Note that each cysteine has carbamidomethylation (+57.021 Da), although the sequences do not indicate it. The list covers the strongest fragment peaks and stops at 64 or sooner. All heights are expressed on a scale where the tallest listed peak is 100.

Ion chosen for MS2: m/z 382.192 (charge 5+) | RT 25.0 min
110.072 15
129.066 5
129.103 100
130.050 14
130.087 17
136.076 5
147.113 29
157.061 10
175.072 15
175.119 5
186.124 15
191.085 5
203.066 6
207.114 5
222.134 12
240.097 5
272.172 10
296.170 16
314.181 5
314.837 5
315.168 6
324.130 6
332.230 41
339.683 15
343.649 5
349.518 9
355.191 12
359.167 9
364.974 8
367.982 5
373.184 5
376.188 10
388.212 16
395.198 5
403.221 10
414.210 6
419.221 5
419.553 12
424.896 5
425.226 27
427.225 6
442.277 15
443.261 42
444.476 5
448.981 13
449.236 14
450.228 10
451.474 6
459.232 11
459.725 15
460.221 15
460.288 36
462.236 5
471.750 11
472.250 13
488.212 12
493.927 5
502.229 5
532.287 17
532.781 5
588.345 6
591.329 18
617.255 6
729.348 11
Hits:
  DSREEQVKQESMQGKK (confidence 99%)
Calculated mass: 1905.9214 Da | Cleavages seen: 11 of 15 | From protein: Alsin (ALS2, Q96Q42)
Peak labels: y1-H2O = 129.103 | y1-NH3 = 130.087 | y1 = 147.113 | a2 = 175.072 | int GK = 186.124 | b2 = 203.066 | y4-NH3 2+ = 222.134 | y5 2+ = 296.170 | int QGK = 314.181 | y3 = 332.230 | y6 2+ = 339.683 | y9 3+ = 355.191 | b3 = 359.167 | int SRE = 373.184 | y10 3+ = 388.212 | y7-H2O 2+ = 395.198 | y4-H2O = 442.277 | y4-NH3 = 443.261 | y8-H2O 2+ = 459.232 | y8-NH3 2+ = 459.725 | y4 = 460.288 | b4 = 488.212 | int SREE = 502.229 | y9 2+ = 532.287 | y5 = 591.329 | b5 = 617.255

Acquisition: The material is from Homo sapiens. Cleavage enzyme: trypsin. Fragmentation by HCD.